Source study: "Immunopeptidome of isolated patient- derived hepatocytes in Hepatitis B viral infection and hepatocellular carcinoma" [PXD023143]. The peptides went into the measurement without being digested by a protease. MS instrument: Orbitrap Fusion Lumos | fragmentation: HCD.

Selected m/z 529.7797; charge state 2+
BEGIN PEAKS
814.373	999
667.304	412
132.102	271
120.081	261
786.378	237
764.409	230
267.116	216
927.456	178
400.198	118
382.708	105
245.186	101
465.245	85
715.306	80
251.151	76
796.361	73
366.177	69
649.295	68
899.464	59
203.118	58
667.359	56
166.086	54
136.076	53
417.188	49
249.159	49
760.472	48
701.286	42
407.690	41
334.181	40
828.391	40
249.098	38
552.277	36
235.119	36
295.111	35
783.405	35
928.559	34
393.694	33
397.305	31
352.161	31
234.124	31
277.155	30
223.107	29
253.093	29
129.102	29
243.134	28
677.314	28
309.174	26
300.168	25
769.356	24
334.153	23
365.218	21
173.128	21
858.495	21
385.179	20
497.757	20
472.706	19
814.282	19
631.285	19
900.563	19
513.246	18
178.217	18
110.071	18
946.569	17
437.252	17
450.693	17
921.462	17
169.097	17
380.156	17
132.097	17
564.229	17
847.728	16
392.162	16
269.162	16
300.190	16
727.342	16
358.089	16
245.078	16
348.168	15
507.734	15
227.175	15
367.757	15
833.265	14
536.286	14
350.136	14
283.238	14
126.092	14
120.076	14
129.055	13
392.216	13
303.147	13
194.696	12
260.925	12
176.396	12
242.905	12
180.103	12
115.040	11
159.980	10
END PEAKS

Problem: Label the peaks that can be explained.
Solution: 814.373: b7; 667.304: b6; 132.102: y1; 120.081: immonium F; 786.378: a7; 927.456: b8; 245.186: y2; 465.245: b4; 251.151: b2; 796.361: b7-H2O; 366.177: b3; 649.295: b6-H2O; 899.464: a8; 407.690: b7(2+); 552.277: b5; 352.161: internal HDV; 253.093: internal HD; 334.153: b6(2+); 110.071: immonium H; 437.252: a4; 348.168: b3-H2O; 227.175: y2-H2O; 350.136: internal SDF

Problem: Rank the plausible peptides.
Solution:
1. LHDVSDFLL [99%]

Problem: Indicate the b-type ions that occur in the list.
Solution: b2, b3, b4, b5, b6, b7 and b8.